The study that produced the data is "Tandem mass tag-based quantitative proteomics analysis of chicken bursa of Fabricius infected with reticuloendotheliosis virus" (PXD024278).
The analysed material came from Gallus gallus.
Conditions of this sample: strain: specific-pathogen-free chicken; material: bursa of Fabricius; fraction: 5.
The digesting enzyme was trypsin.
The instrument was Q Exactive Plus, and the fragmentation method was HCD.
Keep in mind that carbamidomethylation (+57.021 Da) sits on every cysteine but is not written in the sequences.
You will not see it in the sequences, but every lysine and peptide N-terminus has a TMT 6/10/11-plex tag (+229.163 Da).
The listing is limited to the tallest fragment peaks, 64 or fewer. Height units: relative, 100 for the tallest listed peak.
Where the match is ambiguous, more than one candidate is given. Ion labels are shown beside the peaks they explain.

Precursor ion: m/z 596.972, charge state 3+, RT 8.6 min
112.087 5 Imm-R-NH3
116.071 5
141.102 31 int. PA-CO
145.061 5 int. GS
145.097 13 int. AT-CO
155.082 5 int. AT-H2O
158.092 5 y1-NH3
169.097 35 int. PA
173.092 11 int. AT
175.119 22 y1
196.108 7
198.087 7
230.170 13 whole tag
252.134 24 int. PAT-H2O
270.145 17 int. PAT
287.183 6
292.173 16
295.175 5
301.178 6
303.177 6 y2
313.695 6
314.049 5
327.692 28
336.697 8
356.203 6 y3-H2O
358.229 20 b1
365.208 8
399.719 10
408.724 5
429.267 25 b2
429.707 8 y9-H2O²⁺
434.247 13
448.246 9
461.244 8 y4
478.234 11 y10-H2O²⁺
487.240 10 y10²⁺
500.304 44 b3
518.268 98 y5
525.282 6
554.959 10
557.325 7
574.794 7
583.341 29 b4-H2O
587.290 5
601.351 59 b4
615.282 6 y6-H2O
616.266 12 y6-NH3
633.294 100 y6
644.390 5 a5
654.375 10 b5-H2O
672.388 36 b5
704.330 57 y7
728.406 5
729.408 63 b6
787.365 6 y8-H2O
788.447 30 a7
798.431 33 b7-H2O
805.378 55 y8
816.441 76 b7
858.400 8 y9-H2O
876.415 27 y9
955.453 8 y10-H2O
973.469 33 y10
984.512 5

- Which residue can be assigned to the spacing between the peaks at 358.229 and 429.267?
  Observed difference: 71.038. Matching residue: alanine (A). Residue mass: 71.037.

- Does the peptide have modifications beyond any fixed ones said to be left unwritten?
  Yes. Modification(s): deamidation on N12.

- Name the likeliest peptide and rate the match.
  QAATAGSPATAN(+0.98)GSAQR
Certainty: 99%
Competing matches: nothing close

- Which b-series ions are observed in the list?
  b1, b2, b3, b4, b5, b6 and b7.

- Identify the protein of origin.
  SHC-transforming protein 1 (SHC1, A0A1D5NYP8), residues 475 to 491.

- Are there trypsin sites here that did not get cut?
  No site was missed.

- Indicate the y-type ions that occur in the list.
  y1, y2, y4, y5, y6, y7, y8, y9 and y10.